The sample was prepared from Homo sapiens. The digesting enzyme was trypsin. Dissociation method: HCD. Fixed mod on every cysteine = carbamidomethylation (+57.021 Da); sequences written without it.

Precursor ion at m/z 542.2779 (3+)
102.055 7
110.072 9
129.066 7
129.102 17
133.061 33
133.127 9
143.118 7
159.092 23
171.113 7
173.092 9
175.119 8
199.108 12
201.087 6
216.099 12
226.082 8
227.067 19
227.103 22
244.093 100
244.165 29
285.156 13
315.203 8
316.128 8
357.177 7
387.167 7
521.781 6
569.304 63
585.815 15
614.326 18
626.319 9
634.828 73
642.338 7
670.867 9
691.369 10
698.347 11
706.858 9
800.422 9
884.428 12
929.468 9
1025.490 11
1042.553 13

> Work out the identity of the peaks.
ion	m/z
y2+	244.165
y3+	315.203
y7+	800.422
y8+	929.468
y9+	1042.553
y9++	521.781
y11++	634.828
y12++	691.369
b2+	244.093
b3+	357.177
y1-H2O+	129.102
y11-NH3++	626.319
b2-H2O+	226.082
b2-NH3+	227.067
a2+	216.099
int. PE-CO	199.108
int. PE	227.103
E immonium	102.055

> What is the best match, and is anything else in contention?
DQIPELENNEKAPK
Certainty: 99%

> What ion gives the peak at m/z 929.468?
m/z 929.468 corresponds to y8+, i.e. the last 8 residues (ENNEKAPK), charge 1+.